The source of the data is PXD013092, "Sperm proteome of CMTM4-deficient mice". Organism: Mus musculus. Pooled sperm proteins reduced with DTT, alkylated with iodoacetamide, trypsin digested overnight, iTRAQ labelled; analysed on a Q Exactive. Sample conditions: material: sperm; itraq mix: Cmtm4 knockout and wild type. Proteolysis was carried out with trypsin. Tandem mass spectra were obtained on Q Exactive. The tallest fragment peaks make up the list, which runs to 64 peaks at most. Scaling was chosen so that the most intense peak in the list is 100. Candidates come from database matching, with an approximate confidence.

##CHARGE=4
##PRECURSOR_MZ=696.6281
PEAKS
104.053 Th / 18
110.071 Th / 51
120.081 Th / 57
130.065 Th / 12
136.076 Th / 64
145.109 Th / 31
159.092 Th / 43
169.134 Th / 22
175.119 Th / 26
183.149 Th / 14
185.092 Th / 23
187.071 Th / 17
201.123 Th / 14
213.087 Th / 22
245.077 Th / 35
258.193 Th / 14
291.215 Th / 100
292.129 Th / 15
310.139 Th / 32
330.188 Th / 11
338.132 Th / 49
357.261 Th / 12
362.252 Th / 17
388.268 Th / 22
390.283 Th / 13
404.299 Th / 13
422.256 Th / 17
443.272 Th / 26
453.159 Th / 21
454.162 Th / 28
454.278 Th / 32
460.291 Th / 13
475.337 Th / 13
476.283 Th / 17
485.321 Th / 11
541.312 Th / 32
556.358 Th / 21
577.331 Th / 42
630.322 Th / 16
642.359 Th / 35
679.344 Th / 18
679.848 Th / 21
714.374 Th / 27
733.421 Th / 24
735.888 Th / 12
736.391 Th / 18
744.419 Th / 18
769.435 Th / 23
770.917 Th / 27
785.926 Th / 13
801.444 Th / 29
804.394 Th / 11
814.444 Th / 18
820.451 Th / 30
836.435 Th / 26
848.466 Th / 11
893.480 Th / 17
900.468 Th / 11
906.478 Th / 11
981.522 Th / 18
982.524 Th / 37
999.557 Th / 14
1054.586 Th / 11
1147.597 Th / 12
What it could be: {"(itraq4)-GGALLTSTSGPGFHLMLPFITSYK(itraq4)": "90%"}
Chemical formula: C124[13C]6H203N29[15N]2O34S; Theoretical neutral mass: 2782.4971 Da; Error: -5.0 ppm; Bonds covered: 11 of 23; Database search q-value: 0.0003; From protein: Erlin-2 (Erlin2, Q8BFZ9); Protein positions: 37-60
Assigned peaks: imm. M at 104.053, imm. H at 110.071, imm. F at 120.081, imm. Y at 136.076, whole tag at 145.109, y1 at 291.215, b3 at 330.188, b4 at 443.272, y2 at 454.278, y3 at 541.312, b5 at 556.358, y4 at 642.359, b14^2 at 714.374, b15^2 at 770.917, b16^2 at 836.435, y7 at 999.557